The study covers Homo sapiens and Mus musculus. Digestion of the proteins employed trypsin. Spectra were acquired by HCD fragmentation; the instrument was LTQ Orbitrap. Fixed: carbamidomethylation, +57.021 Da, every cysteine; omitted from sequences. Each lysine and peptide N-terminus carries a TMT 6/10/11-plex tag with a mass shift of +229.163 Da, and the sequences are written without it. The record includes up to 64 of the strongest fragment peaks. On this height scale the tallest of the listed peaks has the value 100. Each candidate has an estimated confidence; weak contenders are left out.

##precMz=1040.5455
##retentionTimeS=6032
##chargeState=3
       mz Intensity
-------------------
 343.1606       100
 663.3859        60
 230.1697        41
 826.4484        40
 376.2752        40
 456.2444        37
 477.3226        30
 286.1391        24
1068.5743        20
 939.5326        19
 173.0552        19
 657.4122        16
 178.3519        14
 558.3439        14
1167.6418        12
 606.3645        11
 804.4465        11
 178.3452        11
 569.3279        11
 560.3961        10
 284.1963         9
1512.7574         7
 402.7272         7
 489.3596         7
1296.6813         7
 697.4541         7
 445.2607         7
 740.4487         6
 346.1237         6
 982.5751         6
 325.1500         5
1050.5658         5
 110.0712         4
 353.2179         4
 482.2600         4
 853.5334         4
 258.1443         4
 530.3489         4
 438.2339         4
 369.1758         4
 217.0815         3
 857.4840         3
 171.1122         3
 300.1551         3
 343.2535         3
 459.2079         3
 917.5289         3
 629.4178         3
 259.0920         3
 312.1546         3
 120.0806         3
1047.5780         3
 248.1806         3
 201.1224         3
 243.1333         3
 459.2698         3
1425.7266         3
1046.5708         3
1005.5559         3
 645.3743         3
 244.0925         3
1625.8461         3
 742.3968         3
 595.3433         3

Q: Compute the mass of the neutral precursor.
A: Neutral mass = 3 × (m/z − 1.00728) = 3118.615 Da.

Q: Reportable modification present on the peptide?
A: Yes. To report: oxidation on M5.

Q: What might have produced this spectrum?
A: SQIVM(ox)LEASAENILQQDFCHAIK - 99%

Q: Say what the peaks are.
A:
m/z 376.28: y1
m/z 489.36: y2
m/z 560.40: y3
m/z 697.45: y4
m/z 857.48: y5
m/z 445.26: b2
m/z 558.34: b3
m/z 657.41: b4
m/z 804.45: b5
m/z 917.53: b6
m/z 1046.57: b7
m/z 740.45: b5-64
m/z 853.53: b6-64
m/z 982.58: b7-64
m/z 530.35: a3
m/z 629.42: a4
m/z 110.07: immonium H
m/z 120.08: immonium F
m/z 230.17: cleaved tag
m/z 1047.58: b7 isotope